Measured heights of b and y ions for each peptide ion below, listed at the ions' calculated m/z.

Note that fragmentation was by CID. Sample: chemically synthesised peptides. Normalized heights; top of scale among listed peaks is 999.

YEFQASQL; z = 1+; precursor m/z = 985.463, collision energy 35
293.113 | 50 = b2
347.193 | 50 = y3
418.230 | 20 = y4
440.182 | 50 = b3
546.288 | 90 = y5
568.240 | 170 = b4
639.277 | 430 = b5
693.357 | 250 = y6
726.309 | 300 = b6
854.368 | 999 = b7

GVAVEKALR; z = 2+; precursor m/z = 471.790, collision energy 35
157.097 | 70 = b2
175.119 | 50 = y1
228.134 | 220 = b3
288.203 | 50 = y2
308.692 | 30 = y5^2+
327.203 | 50 = b4
358.227 | 260 = y6^2+
359.240 | 190 = y3
384.734 | 20 = b8^2+
393.745 | 999 = y7^2+
443.279 | 50 = y8^2+
456.245 | 50 = b5
487.335 | 260 = y4
616.378 | 559 = y5
655.377 | 30 = b7
715.446 | 200 = y6
768.461 | 50 = b8
786.483 | 270 = y7

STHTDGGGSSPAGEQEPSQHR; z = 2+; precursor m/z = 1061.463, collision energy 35
312.178 | 30 = y2
527.268 | 50 = y4
542.221 | 400 = b5
599.242 | 60 = b6
618.292 | 10 = y11^2+
624.321 | 799 = y5
685.284 | 30 = b15^2+
713.285 | 90 = b8
753.364 | 30 = y6
790.856 | 30 = y16^2+
800.317 | 200 = b9
848.370 | 40 = y17^2+
881.422 | 230 = y7
887.349 | 170 = b10
898.893 | 160 = y18^2+
967.423 | 669 = y19^2+
1010.465 | 30 = y8
1067.486 | 160 = y9
1138.524 | 150 = y10
1235.576 | 639 = y11
1241.503 | 60 = b14
1322.608 | 250 = y12
1369.562 | 50 = b15
1409.640 | 120 = y13
1466.662 | 60 = y14
1498.604 | 440 = b16
1523.683 | 30 = y15
1580.705 | 999 = y16
1695.732 | 80 = y17
1796.779 | 190 = y18
1947.806 | 50 = b20

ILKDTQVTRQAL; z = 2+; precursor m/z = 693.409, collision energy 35
227.175 | 20 = b2
331.198 | 20 = y3
355.270 | 20 = b3
408.240 | 10 = y7^2+
470.297 | 150 = b4
487.299 | 160 = y4
528.314 | 50 = b9^2+
571.345 | 240 = b5
580.325 | 999 = y10^2+
588.346 | 300 = y5
592.343 | 240 = b10^2+
627.862 | 959 = b11^2+
636.867 | 480 = y11^2+
687.415 | 90 = y6
699.404 | 10 = b6
798.472 | 120 = b7
815.473 | 110 = y7
899.520 | 80 = b8
916.521 | 330 = y8
1031.548 | 410 = y9
1055.621 | 150 = b9
1159.643 | 100 = y10

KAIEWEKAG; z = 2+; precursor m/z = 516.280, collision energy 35
200.139 | 80 = b2
275.171 | 310 = y3
295.650 | 90 = y5^2+
313.223 | 180 = b3
314.676 | 70 = b5^2+
379.198 | 20 = b6^2+
404.214 | 110 = y4
416.714 | 110 = y7^2+
442.266 | 210 = b4
443.245 | 150 = b7^2+
452.232 | 70 = y8^2+
478.764 | 999 = b8^2+
590.293 | 420 = y5
628.345 | 150 = b5
719.336 | 300 = y6
757.388 | 659 = b6
832.420 | 470 = y7
885.483 | 460 = b7
903.457 | 539 = y8

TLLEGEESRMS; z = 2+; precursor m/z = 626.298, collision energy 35
215.139 | 160 = b2
237.090 | 80 = y2
328.223 | 120 = b3
393.191 | 110 = y3
457.266 | 190 = b4
480.223 | 200 = y4
508.256 | 999 = b9^2+
514.287 | 40 = b5
519.232 | 639 = y9^2+
573.777 | 380 = b10^2+
575.774 | 20 = y10^2+
609.266 | 210 = y5
643.330 | 50 = b6
738.309 | 110 = y6
772.372 | 90 = b7
795.330 | 669 = y7
859.404 | 70 = b8
924.373 | 480 = y8
1015.505 | 519 = b9
1037.457 | 430 = y9
1146.546 | 10 = b10

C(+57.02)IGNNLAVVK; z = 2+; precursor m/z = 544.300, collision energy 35
246.181 | 500 = y2
274.122 | 150 = b2
331.143 | 30 = b3
345.250 | 50 = y3
416.287 | 60 = y4
445.186 | 40 = b4
529.371 | 50 = y5
643.414 | 50 = y6
672.313 | 20 = b6
743.350 | 20 = b7
757.457 | 70 = y7
814.478 | 999 = y8
842.419 | 50 = b8
927.562 | 20 = y9
941.487 | 60 = b9